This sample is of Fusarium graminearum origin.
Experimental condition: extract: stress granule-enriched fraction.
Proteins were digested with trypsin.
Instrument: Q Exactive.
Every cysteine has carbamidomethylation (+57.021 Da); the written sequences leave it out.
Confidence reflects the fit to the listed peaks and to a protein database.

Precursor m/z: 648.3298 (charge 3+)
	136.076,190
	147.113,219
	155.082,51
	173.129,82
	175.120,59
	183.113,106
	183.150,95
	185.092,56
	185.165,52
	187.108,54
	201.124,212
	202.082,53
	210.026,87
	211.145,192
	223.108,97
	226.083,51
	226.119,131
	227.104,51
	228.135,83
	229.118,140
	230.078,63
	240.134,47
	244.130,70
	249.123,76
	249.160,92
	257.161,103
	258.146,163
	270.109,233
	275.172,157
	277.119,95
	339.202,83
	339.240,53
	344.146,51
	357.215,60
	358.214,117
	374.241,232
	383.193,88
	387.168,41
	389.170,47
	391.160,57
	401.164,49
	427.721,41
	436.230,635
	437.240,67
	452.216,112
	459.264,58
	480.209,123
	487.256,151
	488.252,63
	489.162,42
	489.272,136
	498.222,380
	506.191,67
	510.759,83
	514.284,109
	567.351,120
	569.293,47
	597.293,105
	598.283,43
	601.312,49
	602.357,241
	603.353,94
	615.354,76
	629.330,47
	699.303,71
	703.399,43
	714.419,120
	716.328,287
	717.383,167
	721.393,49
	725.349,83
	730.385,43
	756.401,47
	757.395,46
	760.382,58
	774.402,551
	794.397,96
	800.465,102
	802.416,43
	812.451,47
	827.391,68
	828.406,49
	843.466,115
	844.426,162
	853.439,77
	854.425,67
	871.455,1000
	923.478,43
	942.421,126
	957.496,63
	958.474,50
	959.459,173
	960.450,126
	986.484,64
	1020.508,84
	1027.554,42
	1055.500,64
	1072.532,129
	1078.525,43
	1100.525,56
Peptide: LDKPLFENDPGDLDVQK
ID confidence: near certain
Not ruled out: n/a
Modifications: none | Formula: C86H135N21O30 | Mass error: -0.4 ppm | Matched intensity: 65% | Backbone bonds with an ion: 14 of 16 | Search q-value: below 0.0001 | Protein: Protein N-terminal and lysine N-methyltransferase EFM7 (EFM7, Q4I2X5) | Position in protein: 234-250 | Organism: Gibberella zeae | Precursor neutral mass: 1941.968 Da | Residues the ladder does not order: L1-D2, P4-L5
Peaks accounted for: 147.11 [y1], 155.08 [internal-PG], 183.15 [internal-PL-CO], 201.12 [a2], 202.08 [internal-ND-CO], 211.15 [internal-PL], 228.14 [internal-VQ], 229.12 [b2], 230.08 [internal-ND], 244.13 [internal-DK], 249.12 [internal-FE-CO], 257.16 [y2-H2O], 258.15 [y2-NH3], 270.11 [internal-DPG], 275.17 [y2], 277.12 [internal-FE], 339.20 [b3-H2O], 339.24 [internal-KPL], 344.15 [internal-DLD], 357.22 [b3], 358.21 [internal-PLF], 374.24 [y3], 383.19 [internal-PGDL], 391.16 [internal-FEN], 427.72 [y8-NH3++], 436.23 [y8++], 437.24 [b4-NH3], 487.26 [internal-PLFE], 489.27 [y4], 498.22 [internal-PGDLD], 506.19 [internal-FEND], 567.35 [b5], 597.29 [internal-PGDLDV], 602.36 [y5], 714.42 [b6], 716.33 [internal-PLFEND], 717.38 [y6], 774.40 [y7], 843.47 [b7], 853.44 [y8-H2O], 854.43 [y8-NH3], 871.46 [y8], 957.50 [b8], 986.48 [y9], 1055.50 [b9-NH3], 1072.53 [b9], 1100.53 [y10]